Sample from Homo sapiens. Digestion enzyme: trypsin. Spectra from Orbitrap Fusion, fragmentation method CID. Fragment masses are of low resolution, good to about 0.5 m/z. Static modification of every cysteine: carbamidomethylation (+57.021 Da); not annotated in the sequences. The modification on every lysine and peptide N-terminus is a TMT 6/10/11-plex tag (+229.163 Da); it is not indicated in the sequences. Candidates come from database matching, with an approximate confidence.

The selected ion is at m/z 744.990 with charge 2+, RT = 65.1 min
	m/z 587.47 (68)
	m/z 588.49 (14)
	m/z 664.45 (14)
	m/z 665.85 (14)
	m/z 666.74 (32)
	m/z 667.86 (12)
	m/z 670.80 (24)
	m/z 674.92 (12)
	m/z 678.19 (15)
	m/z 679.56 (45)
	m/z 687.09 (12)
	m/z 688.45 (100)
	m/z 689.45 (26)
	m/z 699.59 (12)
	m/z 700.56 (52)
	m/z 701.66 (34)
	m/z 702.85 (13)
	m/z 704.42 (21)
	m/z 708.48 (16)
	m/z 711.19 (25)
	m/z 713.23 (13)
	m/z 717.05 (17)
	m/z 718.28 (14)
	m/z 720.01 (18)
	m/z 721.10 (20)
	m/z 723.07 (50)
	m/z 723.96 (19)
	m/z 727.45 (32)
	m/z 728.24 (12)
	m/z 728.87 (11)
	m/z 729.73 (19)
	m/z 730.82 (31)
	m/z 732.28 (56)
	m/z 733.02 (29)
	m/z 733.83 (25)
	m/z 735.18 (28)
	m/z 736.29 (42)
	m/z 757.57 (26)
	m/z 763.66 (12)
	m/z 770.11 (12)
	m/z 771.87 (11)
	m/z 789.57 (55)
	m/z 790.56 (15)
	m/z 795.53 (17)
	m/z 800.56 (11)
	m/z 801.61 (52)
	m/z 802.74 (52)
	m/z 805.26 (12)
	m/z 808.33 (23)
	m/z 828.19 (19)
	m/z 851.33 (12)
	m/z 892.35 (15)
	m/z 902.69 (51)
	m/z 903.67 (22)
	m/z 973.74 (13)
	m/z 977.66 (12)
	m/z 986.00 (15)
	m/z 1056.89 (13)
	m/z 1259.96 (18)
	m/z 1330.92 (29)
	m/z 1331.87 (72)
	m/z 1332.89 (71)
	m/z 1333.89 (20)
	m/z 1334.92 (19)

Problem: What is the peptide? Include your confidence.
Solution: KLTPSAGK (0.98)

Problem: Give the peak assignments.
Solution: 587.47 [b1], 588.49 [b1 13C], 688.45 [y5], 689.45 [y5 13C], 700.56 [b2], 736.29 [p-H2O++], 789.57 [y6], 790.56 [y6 13C], 801.61 [b3], 902.69 [y7], 903.67 [y7 13C]

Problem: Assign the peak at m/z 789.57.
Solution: Peak at m/z 789.57, assigned y6: the last 6 residues (TPSAGK), charge 1+.

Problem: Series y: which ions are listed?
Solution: y5, y6 and y7.